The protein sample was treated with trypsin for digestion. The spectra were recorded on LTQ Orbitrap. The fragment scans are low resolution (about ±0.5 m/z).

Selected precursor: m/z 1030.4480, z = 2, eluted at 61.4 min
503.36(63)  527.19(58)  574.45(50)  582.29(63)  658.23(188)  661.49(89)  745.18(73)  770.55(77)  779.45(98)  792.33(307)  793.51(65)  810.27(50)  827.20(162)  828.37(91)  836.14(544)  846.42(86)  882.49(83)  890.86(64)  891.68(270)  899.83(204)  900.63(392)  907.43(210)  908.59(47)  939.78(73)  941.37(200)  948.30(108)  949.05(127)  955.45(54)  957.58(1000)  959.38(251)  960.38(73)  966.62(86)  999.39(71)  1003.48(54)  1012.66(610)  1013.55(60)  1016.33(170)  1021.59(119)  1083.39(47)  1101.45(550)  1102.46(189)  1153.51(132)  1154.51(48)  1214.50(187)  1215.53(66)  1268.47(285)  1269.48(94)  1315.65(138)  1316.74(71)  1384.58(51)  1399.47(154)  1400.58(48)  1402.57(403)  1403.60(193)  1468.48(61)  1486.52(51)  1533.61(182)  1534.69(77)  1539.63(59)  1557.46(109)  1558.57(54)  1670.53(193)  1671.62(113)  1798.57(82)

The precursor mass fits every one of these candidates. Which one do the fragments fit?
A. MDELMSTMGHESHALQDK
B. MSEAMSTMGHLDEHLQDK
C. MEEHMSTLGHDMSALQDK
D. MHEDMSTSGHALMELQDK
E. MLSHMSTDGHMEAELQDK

(C)
Matched b and y ions stand at 12 for A, 9 for B, 28 for C, 8 for D and 10 for E.

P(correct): 99%
Identified fragments:
  503.36 y4
  527.19 b4
  574.45 y5
  658.23 b5 or y12²⁺
  661.49 y6
  745.18 b6
  779.45 b14²⁺
  792.33 y7
  793.51 y7 M+1
  836.14 y15²⁺ or b15²⁺
  846.42 b7
  899.83 b16²⁺
  900.63 y16²⁺
  907.43 y8
  908.59 y8 M+1
  941.37 b8-H2O
  957.58 b17²⁺
  959.38 b8
  960.38 b8 M+1
  1016.33 b9
  1021.59 parent-H2O²⁺
  1083.39 y10-H2O
  1101.45 y10
  1102.46 y10 M+1
  1153.51 b10
  1154.51 b10 M+1
  1214.50 y11
  1215.53 y11 M+1
  1268.47 b11
  1269.48 b11 M+1
  1315.65 y12
  1316.74 y12 M+1
  1384.58 y13-H2O
  1399.47 b12
  1400.58 b12 M+1
  1402.57 y13
  1403.60 y13 M+1
  1468.48 b13-H2O
  1486.52 b13
  1533.61 y14
  1534.69 y14 M+1
  1539.63 b14-H2O
  1557.46 b14
  1558.57 b14 M+1
  1670.53 b15 or y15
  1798.57 b16